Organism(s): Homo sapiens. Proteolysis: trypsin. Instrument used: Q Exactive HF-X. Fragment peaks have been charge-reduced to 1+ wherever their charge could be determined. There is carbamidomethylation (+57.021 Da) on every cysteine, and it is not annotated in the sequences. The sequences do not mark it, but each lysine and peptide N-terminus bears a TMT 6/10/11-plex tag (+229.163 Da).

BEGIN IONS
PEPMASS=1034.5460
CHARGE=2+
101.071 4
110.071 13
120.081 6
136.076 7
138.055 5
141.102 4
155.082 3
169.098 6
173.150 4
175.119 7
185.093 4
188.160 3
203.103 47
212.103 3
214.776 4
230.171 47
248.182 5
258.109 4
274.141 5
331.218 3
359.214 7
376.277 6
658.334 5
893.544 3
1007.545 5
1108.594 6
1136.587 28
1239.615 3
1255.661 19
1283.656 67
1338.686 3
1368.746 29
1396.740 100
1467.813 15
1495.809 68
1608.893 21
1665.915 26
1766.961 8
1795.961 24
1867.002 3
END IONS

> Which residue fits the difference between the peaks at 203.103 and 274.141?
The step is 71.038; alanine (A) has residue mass 71.037 and matches it.

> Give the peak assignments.
F immonium 120.081, internal AP-28 141.102, internal AP 169.098, y2-18 185.093, y2 203.103, tag ion 230.171, internal GEA 258.109, y3 274.141, a1 331.218, b1 359.214, b4 1007.545, a5 1108.594, b5 1136.587, a6 1255.661, b6 1283.656, a7 1368.746, b7 1396.740, a8 1467.813, b8 1495.809, b9 1608.893, b10 1665.915

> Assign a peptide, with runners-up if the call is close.
  EMCKEFLVLGEAPS [secure, 99%]

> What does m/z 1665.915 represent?
The peak at m/z 1665.915 is the ion b10, which here means the first 10 residues (EMCKEFLVLG), charge 1+.

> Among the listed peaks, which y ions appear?
y2 and y3.